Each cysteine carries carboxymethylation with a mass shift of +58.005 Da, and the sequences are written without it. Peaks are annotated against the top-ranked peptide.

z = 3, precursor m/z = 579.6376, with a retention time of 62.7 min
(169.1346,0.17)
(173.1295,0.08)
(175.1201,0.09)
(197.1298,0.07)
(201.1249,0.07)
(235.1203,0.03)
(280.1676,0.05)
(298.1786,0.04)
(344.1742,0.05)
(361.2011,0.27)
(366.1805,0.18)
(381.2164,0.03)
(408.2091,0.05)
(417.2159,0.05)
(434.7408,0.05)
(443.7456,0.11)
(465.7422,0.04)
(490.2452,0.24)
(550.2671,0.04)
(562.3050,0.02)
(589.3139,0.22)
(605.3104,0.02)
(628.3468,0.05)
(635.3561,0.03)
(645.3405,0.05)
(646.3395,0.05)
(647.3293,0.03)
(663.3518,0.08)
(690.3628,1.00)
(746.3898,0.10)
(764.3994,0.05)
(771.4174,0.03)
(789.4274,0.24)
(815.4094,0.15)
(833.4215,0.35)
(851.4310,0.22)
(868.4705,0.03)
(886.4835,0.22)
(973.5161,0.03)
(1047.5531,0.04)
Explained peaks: y1 +R = 175.1201, y2 +W = 361.2011, y3 +E = 490.2452, y4 +V = 589.3139, y5 +T = 690.3628, y6 +V = 789.4274, y7 +P = 886.4835, y7^2 = 443.7456, y8 +S = 973.5161, b3 +VEH = 366.1805, b5 +PS = 550.2671, b6 +L = 663.3518, b7 +T = 764.3994, b8 +S = 851.4310, b10 +PV = 1047.5531, y2-NH3 = 344.1742, y6-H2O = 771.4174, y7-H2O = 868.4705, y7-H2O^2 = 434.7408, b6-H2O = 645.3405, b7-H2O = 746.3898, b8-H2O = 833.4215, b8-H2O^2 = 417.2159, b9-H2O^2 = 465.7422, a2 = 201.1249, a6 = 635.3561, PV-CO internal = 169.1346, PV internal = 197.1298, HP internal = 235.1203, PSL-H2O internal = 280.1676, PSL internal = 298.1786
Leading candidate: VEHPSLTSPVTVEWR, near certain
PTMs: none | Calculated monoisotopic mass: 1735.8893 Da | Share of listed intensity explained: 90% | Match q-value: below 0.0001 | Observed mass: 1735.891 Da | Stretches of unproven order: V1-H3, P4-S5

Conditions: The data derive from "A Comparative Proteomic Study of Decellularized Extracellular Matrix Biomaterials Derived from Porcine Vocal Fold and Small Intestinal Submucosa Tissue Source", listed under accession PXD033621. Organism of origin: Sus scrofa. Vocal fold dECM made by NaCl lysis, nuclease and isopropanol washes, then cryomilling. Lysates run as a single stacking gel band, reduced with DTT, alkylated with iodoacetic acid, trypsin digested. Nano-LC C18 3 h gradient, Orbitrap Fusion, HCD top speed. Recorded for this sample: material: vocal fold; treatment: decellularized. Digest: trypsin. Note that the instrument was Orbitrap Fusion.